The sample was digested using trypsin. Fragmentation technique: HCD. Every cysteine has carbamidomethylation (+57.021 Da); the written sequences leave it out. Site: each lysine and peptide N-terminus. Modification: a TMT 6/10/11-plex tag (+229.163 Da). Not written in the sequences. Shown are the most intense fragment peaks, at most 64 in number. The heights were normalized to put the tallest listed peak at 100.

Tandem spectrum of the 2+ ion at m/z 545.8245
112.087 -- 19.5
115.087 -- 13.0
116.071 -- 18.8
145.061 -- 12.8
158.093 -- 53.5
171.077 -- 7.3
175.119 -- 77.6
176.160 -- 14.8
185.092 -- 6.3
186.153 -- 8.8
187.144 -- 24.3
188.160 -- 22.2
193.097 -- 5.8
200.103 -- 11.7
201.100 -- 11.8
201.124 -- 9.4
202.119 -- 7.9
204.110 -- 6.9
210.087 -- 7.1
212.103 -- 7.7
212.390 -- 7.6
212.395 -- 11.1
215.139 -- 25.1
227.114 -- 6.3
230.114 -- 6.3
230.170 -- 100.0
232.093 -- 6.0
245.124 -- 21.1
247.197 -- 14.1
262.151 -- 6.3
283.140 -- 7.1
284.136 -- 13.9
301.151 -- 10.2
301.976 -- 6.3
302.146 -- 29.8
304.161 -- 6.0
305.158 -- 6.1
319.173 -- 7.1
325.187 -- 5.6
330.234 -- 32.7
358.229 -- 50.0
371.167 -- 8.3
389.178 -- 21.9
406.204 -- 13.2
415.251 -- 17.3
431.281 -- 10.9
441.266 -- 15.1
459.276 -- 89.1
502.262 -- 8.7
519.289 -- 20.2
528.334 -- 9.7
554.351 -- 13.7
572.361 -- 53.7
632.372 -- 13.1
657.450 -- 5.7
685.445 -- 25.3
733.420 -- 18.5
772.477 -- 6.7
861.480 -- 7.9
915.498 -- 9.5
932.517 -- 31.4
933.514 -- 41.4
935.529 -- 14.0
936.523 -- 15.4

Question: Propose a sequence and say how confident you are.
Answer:
* QTILSGSR: 99%

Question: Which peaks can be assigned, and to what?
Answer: {"112.087": "immonium R-NH3", "145.061": "int. SG", "158.093": "y1-NH3", "175.119": "y1", "187.144": "int. TI-CO", "201.124": "int. LS", "215.139": "int. TI", "230.170": "whole tag", "232.093": "int. SGS", "245.124": "y2-NH3", "262.151": "y2", "302.146": "y3-NH3", "319.173": "y3", "330.234": "a1", "358.229": "b1", "389.178": "y4-NH3", "406.204": "y4", "431.281": "a2", "441.266": "b2-H2O", "459.276": "b2", "502.262": "y5-NH3", "519.289": "y5", "554.351": "b3-H2O", "572.361": "b3", "632.372": "y6", "657.450": "a4", "685.445": "b4", "733.420": "y7", "772.477": "b5"}

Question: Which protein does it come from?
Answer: Phospholipase A2 activating protein homolog (Plap, Q9GUB1), residues 35 to 42.